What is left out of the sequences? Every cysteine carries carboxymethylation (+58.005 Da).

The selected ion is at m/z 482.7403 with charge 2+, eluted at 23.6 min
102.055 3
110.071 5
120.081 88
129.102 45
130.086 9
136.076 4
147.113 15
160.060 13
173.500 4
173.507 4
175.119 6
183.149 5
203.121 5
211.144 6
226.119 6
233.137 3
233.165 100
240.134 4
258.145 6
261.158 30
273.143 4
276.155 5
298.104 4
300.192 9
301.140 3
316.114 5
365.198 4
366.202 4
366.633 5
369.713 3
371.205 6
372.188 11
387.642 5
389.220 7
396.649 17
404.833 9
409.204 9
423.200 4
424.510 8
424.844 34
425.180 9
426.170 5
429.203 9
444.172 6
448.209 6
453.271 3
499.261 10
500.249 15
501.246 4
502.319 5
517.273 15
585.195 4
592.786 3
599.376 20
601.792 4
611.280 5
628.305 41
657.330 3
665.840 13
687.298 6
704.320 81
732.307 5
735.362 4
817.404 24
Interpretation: FLDEAQNK, 95%
Mods: none
Molecular formula: C42H65N11O15
Theoretical neutral mass: 963.4662 Da
Explained intensity: 54%
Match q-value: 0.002
Residues the ladder does not order: D3-Q6
What each peak is: 147.113 y1, 817.404 y7, 409.204 y7 2+, 261.158 b2, 704.320 b6, 129.102 y1-H2O, 130.086 y1-NH3, 371.205 y3-H2O, 372.188 y3-NH3, 687.298 b6-NH3, 233.165 a2, 298.104 internal DEA-H2O, 316.114 internal DEA, 444.172 internal DEAQ, 102.055 immonium E, 120.081 immonium F

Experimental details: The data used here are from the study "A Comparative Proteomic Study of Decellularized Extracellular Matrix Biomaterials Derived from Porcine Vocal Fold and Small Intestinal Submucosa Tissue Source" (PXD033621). The sample was taken from Sus scrofa. Experimental condition: material: vocal fold; treatment: native (not decellularized). Enzyme: trypsin. Recorded on Orbitrap Fusion.